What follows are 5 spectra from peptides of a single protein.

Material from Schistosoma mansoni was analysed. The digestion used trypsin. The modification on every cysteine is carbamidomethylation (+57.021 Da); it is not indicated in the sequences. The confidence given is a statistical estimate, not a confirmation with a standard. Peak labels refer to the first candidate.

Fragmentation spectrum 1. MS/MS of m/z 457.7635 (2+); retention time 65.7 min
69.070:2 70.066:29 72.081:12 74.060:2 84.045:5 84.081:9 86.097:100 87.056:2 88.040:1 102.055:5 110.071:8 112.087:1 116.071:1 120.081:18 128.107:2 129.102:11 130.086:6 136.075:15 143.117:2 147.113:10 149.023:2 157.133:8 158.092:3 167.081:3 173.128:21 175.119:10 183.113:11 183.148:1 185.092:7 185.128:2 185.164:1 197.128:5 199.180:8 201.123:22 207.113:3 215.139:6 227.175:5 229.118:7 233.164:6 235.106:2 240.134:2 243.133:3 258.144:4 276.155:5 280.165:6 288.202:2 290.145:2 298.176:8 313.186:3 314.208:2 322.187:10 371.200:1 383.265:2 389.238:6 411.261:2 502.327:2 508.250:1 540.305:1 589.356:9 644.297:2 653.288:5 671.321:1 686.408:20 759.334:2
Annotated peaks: 147.113 y1 +K | 276.155 y2 +E | 389.238 y3 +L | 502.327 y4 +I | 589.356 y5 +S | 686.408 y6 +P | 229.118 b2 +LD | 129.102 y1-18 | 130.086 y1-17 | 258.144 y2-18 | 201.123 a2 | 298.176 a3 | 167.081 PS-18 internal | 185.092 PS internal | 199.180 IL-28 internal | 215.139 LE-28 internal | 227.175 IL internal | 243.133 LE internal | 314.208 SIL internal | 411.261 PSIL internal | 540.305 PSILE internal | 70.066 immonium P | 84.045 immonium E-18 | 84.081 immonium K-17 | 86.097 immonium L/I | 88.040 immonium D | 102.055 immonium E
Peptide: LDPSILEK
P(correct): 0.99

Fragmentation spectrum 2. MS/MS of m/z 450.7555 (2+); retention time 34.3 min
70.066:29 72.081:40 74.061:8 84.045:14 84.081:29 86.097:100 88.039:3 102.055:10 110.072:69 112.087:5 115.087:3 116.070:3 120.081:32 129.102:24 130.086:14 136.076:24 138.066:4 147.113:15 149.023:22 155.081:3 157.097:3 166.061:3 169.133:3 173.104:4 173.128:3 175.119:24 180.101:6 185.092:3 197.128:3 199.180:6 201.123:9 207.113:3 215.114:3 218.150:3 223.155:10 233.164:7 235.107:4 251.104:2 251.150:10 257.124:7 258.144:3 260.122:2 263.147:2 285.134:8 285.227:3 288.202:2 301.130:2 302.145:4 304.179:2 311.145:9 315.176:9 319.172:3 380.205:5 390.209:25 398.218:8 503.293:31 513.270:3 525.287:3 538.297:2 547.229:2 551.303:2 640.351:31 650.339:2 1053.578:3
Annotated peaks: 175.119 y1 +R | 319.172 y3 +SG | 390.209 y4 +A | 503.293 y5 +L | 640.351 y6 +H | 398.218 b3 +LFH | 215.114 y2-17 | 302.145 y3-17 | 380.205 b3-18 | 233.164 a2 | 223.155 HL-28 internal | 251.150 HL internal | 285.134 FH internal | 86.097 immonium L/I | 110.072 immonium H | 112.087 immonium R-17 | 120.081 immonium F
Peptide: LFHLASGR
P(correct): 0.99

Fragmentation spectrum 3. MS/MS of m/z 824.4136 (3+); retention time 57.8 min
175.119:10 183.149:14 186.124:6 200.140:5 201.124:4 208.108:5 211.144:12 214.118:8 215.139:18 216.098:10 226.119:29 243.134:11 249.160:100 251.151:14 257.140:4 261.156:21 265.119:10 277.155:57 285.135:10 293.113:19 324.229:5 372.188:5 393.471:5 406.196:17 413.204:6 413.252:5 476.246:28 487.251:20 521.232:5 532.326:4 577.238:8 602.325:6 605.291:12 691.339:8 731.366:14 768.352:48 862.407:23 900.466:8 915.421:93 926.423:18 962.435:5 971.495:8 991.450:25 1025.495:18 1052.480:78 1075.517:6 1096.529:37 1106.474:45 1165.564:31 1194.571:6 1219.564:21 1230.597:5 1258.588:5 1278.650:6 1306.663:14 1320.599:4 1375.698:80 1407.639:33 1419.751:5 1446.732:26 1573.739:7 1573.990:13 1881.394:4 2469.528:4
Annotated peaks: 261.156 y2 +NK | 476.246 y4 +SQ | 605.291 y5 +E | 768.352 y6 +Y | 915.421 y7 +F | 1052.480 y8 +H | 1165.564 y9 +L | 1278.650 y10 +I | 1375.698 y11 +P | 1446.732 y12 +A | 277.155 b2 +LY | 406.196 b3 +E | 926.423 b7 | 1025.495 b8 +V | 1096.529 b9 +A | 1306.663 b11 +PI | 1419.751 b12 +L | 372.188 y3-17 | 249.160 a2 | 183.149 PI-28 internal | 186.124 NV-28 internal | 211.144 PI internal | 214.118 NV internal | 216.098 SQ internal | 251.151 LH internal | 257.140 HF-28 internal | 265.119 YE-28 internal | 285.135 HF internal | 293.113 YE internal | 324.229 PIL internal | 413.252 KNVA internal | 521.232 YDKN internal | 577.238 HFYE internal
Peptide: LYEYDKNVAPILHFYESQNK
P(correct): 0.99
Probable second peptide in the scan: LESTLDEMEENLAR, charge 2, m/z 825.38; its peaks: 175.119 y1 | 243.134 b2 | 602.325 y5 | 731.366 y6 | 862.407 y7 | 991.450 y8 | 1106.474 y9 | 1219.564 y10 | 1407.639 y12

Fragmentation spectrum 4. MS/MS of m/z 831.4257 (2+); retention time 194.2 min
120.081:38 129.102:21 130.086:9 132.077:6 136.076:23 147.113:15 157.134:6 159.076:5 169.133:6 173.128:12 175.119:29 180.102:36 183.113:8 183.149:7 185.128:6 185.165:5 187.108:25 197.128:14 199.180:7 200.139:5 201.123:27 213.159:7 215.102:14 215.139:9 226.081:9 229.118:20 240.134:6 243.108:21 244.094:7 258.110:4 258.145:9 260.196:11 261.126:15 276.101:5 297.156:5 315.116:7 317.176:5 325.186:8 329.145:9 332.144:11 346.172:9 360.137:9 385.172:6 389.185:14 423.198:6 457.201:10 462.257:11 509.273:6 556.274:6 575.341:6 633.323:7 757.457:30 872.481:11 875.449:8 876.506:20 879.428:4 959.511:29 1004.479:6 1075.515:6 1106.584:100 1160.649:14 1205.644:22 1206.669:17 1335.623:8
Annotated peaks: 175.119 y1 +R | 757.457 y6 | 872.481 y7 +D | 959.511 y8 +S | 1106.584 y9 +F | 1205.644 y10 +V | 215.102 b2 +DV | 329.145 b3 +N | 457.201 b4 +Q | 556.274 b5 +V | 187.108 a2 | 120.081 immonium F
Peptide: DVNQVFSDIQELVR
P(correct): 0.99

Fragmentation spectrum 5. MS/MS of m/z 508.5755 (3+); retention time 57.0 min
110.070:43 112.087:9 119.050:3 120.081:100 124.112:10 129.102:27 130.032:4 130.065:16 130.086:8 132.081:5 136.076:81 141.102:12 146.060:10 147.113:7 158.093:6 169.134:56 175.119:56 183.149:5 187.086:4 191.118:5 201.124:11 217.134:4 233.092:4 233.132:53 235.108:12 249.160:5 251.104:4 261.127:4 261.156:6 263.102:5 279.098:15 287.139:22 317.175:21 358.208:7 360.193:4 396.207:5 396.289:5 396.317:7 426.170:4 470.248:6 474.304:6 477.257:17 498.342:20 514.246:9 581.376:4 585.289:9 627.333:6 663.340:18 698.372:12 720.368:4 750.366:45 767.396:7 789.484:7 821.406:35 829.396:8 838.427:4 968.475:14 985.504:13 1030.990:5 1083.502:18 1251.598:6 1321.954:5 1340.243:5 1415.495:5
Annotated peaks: 175.119 y1 +R | 767.396 y5 | 838.427 y6 +A | 985.504 y7 +F | 261.127 b2 +M(ox)L | 158.093 y1-17 | 477.257 y3-17 | 663.340 y4-17 | 750.366 y5-17 | 821.406 y6-17 | 968.475 y7-17 | 1083.502 y8-17 | 360.193 b3-64 | 233.132 a2 | 235.108 DF-28 internal | 251.104 YD-28 internal | 263.102 DF internal | 279.098 YD internal | 112.087 immonium R-17 | 120.081 immonium F | 136.076 immonium Y
Peptide: M(ox)LYDFASWYRR
P(correct): 0.99

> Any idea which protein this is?
Adenylate kinase 2 (Smp_061940, A0A3Q0KGQ7).

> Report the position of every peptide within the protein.
MLYDFASWYRR (1-11), LDPSILEK (134-141), LFHLASGR (147-154), LYEYDKNVAPILHFYESQNK (191-210), DVNQVFSDIQELVR (219-232).

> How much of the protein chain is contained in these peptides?
The covered part amounts to 61 of 239 residues (26%).